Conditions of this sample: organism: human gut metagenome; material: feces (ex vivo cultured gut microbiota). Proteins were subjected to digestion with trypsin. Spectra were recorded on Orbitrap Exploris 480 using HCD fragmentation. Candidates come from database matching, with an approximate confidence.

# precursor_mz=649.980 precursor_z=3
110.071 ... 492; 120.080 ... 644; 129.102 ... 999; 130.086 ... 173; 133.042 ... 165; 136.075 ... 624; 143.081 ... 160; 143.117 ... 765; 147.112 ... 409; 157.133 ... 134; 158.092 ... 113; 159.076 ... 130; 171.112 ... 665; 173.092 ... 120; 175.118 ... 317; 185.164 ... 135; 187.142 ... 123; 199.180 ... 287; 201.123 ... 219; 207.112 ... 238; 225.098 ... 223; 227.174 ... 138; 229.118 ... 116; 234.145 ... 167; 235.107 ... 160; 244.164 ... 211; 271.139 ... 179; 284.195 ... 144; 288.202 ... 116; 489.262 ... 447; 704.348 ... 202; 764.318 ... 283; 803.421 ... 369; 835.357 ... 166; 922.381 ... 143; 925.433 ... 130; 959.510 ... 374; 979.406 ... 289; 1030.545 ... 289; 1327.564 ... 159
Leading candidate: VALLSHSNFGSADC[Carbamidomethyl]PSASK, probability 0.99
Monoisotopic mass: 1946.9156 Da
Intensity explained: 63%
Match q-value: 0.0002
Peaks accounted for: 147.112: y1; 234.145: y2; 489.262: y5; 764.318: y7; 835.357: y8; 922.381: y9; 979.406: y10; 1327.564: y13; 171.112: b2; 284.195: b3; 129.102: y1-H2O; 130.086: y1-NH3; 143.117: a2; 159.076: SA internal; 199.180: LL-CO internal; 201.123: LS internal; 225.098: SH internal; 227.174: LL internal; 110.071: H immonium; 120.080: F immonium; 133.042: C(cam) immonium